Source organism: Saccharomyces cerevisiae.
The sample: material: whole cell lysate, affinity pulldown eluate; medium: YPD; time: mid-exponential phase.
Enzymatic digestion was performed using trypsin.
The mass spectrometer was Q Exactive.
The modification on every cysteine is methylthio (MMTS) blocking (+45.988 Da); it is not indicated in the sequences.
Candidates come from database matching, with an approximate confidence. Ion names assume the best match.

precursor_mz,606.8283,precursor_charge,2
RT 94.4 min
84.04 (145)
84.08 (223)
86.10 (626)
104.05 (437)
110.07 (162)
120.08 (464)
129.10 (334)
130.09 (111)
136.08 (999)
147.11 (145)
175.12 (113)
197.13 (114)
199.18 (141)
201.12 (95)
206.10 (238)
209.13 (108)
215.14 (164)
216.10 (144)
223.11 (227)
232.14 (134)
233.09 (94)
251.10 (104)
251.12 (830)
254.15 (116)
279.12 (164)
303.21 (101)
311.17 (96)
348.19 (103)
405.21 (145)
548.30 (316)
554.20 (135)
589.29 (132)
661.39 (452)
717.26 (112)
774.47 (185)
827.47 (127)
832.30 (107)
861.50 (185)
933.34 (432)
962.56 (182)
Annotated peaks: 147.11 is y(1), 348.19 is y(3), 548.30 is y(5), 661.39 is y(6), 774.47 is y(7), 861.50 is y(8), 962.56 is y(9), 251.10 is b(2), 129.10 is y(1)-H2O, 130.09 is y(1)-NH3, 233.09 is b(2)-H2O, 223.11 is a(2), 201.12 is int. SL, 84.08 is imm(K-NH3), 86.10 is imm(L/I), 136.08 is imm(Y)
Candidate: YSTSLLSLNSK 99%
Elemental formula: C53H89N13O19; Monoisotopic mass: 1211.6398 Da; Precursor error: +1.9 ppm; Explained intensity: 47%; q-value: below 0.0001; Protein match: Serine/threonine-protein kinase Haspin homolog ALK1 (ALK1, P43633); Protein positions: 437-447; Precursor neutral mass: 1211.642 Da; Residues whose order the peaks leave open: Y1-S2, S7-L8, N9-S10